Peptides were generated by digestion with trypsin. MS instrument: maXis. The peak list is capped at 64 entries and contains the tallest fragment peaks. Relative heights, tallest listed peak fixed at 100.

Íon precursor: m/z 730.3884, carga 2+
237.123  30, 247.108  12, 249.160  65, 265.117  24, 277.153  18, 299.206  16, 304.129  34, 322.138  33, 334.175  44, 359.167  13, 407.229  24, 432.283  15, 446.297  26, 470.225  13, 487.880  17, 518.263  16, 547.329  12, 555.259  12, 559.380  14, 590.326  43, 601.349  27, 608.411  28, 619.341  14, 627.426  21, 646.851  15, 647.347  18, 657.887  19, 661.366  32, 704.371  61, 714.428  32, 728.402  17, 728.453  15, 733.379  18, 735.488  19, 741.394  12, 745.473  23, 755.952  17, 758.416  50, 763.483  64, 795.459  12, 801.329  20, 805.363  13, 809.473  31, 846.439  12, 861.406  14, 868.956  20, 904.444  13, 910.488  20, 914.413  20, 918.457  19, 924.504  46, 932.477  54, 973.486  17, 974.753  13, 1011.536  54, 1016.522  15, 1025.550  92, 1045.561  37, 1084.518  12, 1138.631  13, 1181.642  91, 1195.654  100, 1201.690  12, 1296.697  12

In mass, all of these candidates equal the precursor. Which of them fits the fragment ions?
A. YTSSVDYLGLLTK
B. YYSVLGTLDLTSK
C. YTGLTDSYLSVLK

C (YTGLTDSYLSVLK). b and y ions matched: 3 for A, 1 for B and 10 for C.

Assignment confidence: 99%
Peak labels: 237.123 -> a2, 247.108 -> b2-H2O, 265.117 -> b2, 304.129 -> b3-H2O, 322.138 -> b3, 446.297 -> y4, 518.263 -> b5-H2O, 559.380 -> y5, 809.473 -> y7, 924.504 -> y8, 1025.550 -> y9, 1138.631 -> y10, 1195.654 -> y11, 1296.697 -> y12